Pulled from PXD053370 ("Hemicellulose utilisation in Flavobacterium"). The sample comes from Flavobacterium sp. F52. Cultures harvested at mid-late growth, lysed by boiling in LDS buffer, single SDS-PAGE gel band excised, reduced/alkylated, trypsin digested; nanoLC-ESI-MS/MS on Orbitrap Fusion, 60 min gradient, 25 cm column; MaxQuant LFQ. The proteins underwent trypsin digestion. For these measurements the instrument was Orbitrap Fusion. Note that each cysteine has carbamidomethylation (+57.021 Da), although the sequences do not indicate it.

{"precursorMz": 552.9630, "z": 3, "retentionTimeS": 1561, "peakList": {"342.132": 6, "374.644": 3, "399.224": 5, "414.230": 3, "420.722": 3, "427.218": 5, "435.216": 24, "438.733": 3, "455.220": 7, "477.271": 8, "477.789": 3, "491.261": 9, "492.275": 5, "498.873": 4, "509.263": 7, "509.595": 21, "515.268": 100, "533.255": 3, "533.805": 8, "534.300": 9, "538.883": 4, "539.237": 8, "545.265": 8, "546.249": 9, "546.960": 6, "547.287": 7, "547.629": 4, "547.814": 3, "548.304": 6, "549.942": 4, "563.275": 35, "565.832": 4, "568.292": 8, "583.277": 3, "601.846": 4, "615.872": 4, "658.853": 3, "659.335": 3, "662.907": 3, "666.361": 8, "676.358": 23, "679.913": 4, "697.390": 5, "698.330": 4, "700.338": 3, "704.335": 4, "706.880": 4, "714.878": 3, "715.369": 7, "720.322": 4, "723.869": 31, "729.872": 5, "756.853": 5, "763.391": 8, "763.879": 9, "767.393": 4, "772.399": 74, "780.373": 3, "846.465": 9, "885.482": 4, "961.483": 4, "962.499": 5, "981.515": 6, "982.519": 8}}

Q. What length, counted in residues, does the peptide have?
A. Residues: 15.

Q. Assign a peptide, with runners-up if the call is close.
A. LPDELKDGLIQSSNK
Assignment confidence: 99%

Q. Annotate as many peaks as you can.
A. 399.224 (internal-DGLI) | 414.230 (internal-LKDG) | 427.218 (a4) | 435.216 (y4) | 455.220 (b4) | 491.261 (b9++) | 515.268 (y14+++) | 545.265 (y5-H2O) | 546.249 (y5-NH3) | 546.960 (prec-H2O+++) | 547.287 (prec-NH3+++) | 547.814 (b10++) | 563.275 (y5) | 568.292 (b5) | 601.846 (y11++) | 659.335 (y6-NH3) | 666.361 (y12++) | 676.358 (y6) | 698.330 (internal-PDELKD) | 714.878 (y13-H2O++) | 715.369 (y13-NH3++) | 723.869 (y13++) | 763.391 (y14-H2O++) | 763.879 (y14-NH3++) | 772.399 (y14++) | 846.465 (y8) | 961.483 (y9) | 981.515 (b9) | 982.519 (b9 iso1)